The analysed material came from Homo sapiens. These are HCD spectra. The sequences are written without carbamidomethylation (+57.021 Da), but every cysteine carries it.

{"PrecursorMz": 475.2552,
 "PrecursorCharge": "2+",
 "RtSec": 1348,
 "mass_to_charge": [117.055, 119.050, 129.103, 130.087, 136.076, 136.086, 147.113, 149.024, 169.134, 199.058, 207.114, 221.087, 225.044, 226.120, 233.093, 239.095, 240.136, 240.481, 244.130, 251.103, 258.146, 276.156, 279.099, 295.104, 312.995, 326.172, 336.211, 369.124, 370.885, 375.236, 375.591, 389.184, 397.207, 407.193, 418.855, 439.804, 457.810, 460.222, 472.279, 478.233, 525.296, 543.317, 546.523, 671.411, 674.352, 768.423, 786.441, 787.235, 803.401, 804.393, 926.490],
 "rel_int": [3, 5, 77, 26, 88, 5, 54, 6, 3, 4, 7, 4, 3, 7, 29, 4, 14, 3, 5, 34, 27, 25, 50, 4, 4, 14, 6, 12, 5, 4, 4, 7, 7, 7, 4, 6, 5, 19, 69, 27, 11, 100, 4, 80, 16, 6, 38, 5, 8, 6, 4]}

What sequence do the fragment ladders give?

With a charge of 2+, the precursor at m/z 475.2552 amounts to 948.496 Da as a neutral molecule.

Reading the y ions from the C-terminus, with water plus a proton (19.018) as the start:
y1 147.113: +128.095 = K
y2 276.156: +129.043 = E
y4 472.279: +196.123 = a gap (could be P + V, in either order)
y5 543.317: +71.038 = A
y6 671.411: +128.094 = K
y7 786.441: +115.030 = D
Mass difference, last y ion to MH+: 163.06 = Y

The b ladder begins at 1.007 (a proton) and is read from the N-terminus:
b2 279.099: +278.092 = a gap (could be D + Y, or F + M, or M + M(+15.99), in either order)
b3 407.193: +128.094 = K
b4 478.233: +71.040 = A
b6 674.352: +196.119 = a gap (could be P + V, in either order)
b7 803.401: +129.049 = E
Gap between the last b ion and the whole peptide (MH+, less water): 128.09 = K

Sequence with mass gaps: YDKA<gap 196.119>EK.

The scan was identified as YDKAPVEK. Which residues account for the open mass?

The gap of 196.119 is PV, calculated 196.121.
Calculated mass 948.492 Da; observed 948.496 Da.

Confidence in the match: secure
Interpreted peaks:
* 129.103 = y1-H2O
* 130.087 = y1-NH3
* 136.076 = imm Y
* 147.113 = y1
* 244.130 = int. DK
* 251.103 = a2
* 258.146 = y2-H2O
* 276.156 = y2
* 279.099 = b2
* 326.172 = int. PVE
* 336.211 = y6++
* 389.184 = b3-H2O
* 397.207 = int. APVE
* 407.193 = b3
* 460.222 = b4-H2O
* 472.279 = y4
* 478.233 = b4
* 543.317 = y5
* 671.411 = y6
* 674.352 = b6
* 768.423 = y7-H2O
* 786.441 = y7
* 803.401 = b7